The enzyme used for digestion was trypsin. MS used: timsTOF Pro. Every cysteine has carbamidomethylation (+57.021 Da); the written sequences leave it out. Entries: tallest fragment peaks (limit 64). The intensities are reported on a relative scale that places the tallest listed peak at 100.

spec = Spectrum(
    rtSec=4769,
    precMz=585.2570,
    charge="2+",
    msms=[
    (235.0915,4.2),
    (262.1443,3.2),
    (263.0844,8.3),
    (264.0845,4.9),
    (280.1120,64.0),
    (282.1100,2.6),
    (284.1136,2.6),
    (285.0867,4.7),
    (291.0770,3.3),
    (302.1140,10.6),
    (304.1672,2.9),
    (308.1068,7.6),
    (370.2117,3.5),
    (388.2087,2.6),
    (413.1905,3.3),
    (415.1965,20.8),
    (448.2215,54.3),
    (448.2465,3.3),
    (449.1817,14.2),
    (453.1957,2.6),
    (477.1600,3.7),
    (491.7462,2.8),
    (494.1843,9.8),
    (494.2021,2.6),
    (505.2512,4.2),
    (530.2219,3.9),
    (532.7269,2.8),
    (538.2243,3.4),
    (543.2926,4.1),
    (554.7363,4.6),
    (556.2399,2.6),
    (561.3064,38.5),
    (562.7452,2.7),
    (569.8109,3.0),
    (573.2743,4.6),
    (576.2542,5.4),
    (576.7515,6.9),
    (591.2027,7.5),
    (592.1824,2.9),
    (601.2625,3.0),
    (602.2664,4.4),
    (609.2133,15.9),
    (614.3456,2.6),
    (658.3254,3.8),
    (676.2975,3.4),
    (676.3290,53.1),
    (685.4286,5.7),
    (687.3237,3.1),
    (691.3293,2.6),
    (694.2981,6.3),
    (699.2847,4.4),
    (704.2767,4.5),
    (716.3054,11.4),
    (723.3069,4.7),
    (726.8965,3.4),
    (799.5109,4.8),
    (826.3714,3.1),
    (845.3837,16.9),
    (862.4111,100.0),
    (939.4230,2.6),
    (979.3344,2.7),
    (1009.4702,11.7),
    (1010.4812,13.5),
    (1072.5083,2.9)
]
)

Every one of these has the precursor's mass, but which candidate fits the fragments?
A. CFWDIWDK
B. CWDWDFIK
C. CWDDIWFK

A = CFWDIWDK. Totals of matched b and y ions: 10 for A, 2 for B and 2 for C.

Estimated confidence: 99%
Fragment matches:
ion	m/z
y2	262.14
a2	280.11
int. WD	302.11
b2	308.11
int. WDI	415.20
y3	448.22
int. FWD	449.18
b3	494.18
y7++	505.25
int. DIWD	530.22
y4-H2O	543.29
y4	561.31
p-H2O++	576.25
p-NH3++	576.75
b4-H2O	591.20
b4	609.21
y5-H2O	658.33
y5	676.33
b5-H2O	704.28
y6-NH3	845.38
y6	862.41
y7	1009.47
y7 iso1	1010.48